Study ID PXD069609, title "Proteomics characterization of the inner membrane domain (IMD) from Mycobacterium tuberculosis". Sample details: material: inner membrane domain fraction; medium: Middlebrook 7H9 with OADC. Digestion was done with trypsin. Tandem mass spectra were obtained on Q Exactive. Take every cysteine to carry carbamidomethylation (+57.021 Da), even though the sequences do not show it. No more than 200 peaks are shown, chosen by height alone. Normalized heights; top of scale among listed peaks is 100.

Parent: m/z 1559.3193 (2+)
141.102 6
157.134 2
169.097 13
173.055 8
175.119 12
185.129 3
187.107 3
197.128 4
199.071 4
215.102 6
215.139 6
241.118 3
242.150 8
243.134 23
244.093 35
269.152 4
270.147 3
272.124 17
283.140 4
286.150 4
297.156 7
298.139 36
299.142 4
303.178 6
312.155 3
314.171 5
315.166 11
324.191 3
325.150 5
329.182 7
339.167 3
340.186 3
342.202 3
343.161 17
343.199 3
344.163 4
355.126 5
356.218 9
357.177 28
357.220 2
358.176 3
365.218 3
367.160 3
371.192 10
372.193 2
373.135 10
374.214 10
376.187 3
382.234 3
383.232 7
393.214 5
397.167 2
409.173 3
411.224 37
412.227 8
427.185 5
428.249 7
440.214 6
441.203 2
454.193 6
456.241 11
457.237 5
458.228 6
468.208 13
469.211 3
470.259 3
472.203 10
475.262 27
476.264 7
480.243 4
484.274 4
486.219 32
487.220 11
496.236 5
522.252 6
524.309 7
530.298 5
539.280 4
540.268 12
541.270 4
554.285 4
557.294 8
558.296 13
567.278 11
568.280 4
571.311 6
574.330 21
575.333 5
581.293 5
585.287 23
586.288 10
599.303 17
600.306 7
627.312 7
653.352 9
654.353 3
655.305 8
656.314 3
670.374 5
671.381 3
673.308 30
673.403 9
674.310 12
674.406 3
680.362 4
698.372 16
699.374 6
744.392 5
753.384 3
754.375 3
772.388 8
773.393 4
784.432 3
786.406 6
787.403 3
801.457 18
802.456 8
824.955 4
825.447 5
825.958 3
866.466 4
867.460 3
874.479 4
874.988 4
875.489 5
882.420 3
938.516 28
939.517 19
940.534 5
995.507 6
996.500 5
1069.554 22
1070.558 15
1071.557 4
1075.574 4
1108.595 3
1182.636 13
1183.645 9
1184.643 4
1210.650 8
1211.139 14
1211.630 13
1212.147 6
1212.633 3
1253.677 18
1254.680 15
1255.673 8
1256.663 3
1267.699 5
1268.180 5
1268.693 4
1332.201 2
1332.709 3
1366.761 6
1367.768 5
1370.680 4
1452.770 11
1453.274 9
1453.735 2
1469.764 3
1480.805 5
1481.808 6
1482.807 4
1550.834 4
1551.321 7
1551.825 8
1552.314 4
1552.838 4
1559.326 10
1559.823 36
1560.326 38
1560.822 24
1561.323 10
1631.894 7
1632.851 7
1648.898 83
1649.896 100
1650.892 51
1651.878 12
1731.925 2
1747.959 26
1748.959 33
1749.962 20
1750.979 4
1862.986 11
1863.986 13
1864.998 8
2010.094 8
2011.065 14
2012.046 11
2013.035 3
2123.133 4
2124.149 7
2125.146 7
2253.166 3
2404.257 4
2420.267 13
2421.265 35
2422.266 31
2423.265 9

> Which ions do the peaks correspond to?
175.12 (y1 +R), 303.18 (y2 +Q), 374.21 (y3 +A), 475.26 (y4 +T), 574.33 (y5 +V), 673.40 (y6 +V), 801.46 (y7 +Q), 938.52 (y8 +H), 1069.55 (y9 +M), 1182.64 (y10 +L), 1253.68 (y11 +A), 1366.76 (y12 +I), 1480.81 (y13 +N), 1648.90 (y15 +PA), 824.96 (y15++), 1747.96 (y16 +V), 874.48 (y16++), 1862.99 (y17 +D), 2123.13 (y19 +LF), 2420.27 (y22 +PAE), 1210.65 (y22++), 215.10 (b2 +VD), 272.12 (b3 +G), 343.16 (b4 +A), 456.24 (b5 +I), 585.29 (b6 +E), 698.37 (b7 +L), 866.47 (b9 +PA), 995.51 (b10 +E), 1108.60 (b11 +L), 1370.68 (b13 +FD), 1469.76 (b14 +V), 286.15 (y2-NH3), 784.43 (y7-NH3), 325.15 (b4-H2O), 567.28 (b6-H2O), 680.36 (b7-H2O), 187.11 (a2), 315.17 (a4), 428.25 (a5), 557.29 (a6), 670.37 (a7), 1559.33 (precursor++), 141.10 (internal-PA-CO), 157.13 (internal-AI-CO), 169.10 (internal-PA), 173.06 (internal-DG), 185.13 (internal-AI), 197.13 (internal-VP), 215.14 (internal-IE-CO), 242.15 (internal-GAI), 243.13 (internal-IE), 244.09 (internal-DGA), 283.14 (internal-PAN), 298.14 (internal-PAE), 312.16 (internal-DVP), 314.17 (internal-AIE), 340.19 (internal-ELP), 356.22 (internal-IEL), 357.18 (internal-DGAI), 371.19 (internal-GAIE), 376.19 (internal-LFD), 397.17 (internal-MHQ), 411.22 (internal-ELPA), 496.24 (internal-MHQV), 558.30 (internal-PAELF), 299.14 (internal-PAE iso1), 344.16 (b4 iso1), 357.22 (internal-IEL iso1), 358.18 (internal-DGAI iso1), 372.19 (internal-GAIE iso1), 412.23 (internal-ELPA iso1), 457.24 (b5 iso1), 476.26 (y4 iso1), 568.28 (b6-H2O iso1), 575.33 (y5 iso1), 586.29 (b6 iso1), 671.38 (a7 iso1), 674.41 (y6 iso1), 699.37 (b7 iso1), 802.46 (y7 iso1), 825.45 (y15++ iso1), 825.96 (y15++ iso2), 867.46 (b9 iso1), 874.99 (y16++ iso1), 875.49 (y16++ iso2), 939.52 (y8 iso1), 940.53 (y8 iso2), 996.50 (b10 iso1), 1070.56 (y9 iso1), 1071.56 (y9 iso2), 1183.65 (y10 iso1), 1184.64 (y10 iso2), 1211.14 (y22++ iso1), 1211.63 (y22++ iso2), 1212.15 (y22++ iso3), 1254.68 (y11 iso1), 1255.67 (y11 iso2), 1256.66 (y11 iso3), 1367.77 (y12 iso1), 1481.81 (y13 iso1), 1482.81 (y13 iso2), 1559.82 (precursor++ iso1), 1560.33 (precursor++ iso2), 1560.82 (precursor++ iso3), 1649.90 (y15 iso1), 1650.89 (y15 iso2), 1651.88 (y15 iso3), 1748.96 (y16 iso1), 1749.96 (y16 iso2), 1750.98 (y16 iso3), 1863.99 (y17 iso1), 1865.00 (y17 iso2), 2124.15 (y19 iso1), 2125.15 (y19 iso2), 2421.27 (y22 iso1), 2422.27 (y22 iso2), 2423.27 (y22 iso3)

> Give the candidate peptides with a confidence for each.
VDGAIELPAELFDVPANIALMHQVVTAQR
Confidence: 0.99

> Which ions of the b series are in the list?
b2, b3, b4, b5, b6, b7, b9, b10, b11, b13 and b14.

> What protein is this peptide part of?
Large ribosomal subunit protein uL4 (rplD, P9WH85), residues 20 to 48.

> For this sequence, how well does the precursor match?
Calc. m/z 1559.3237, error -2.8 ppm.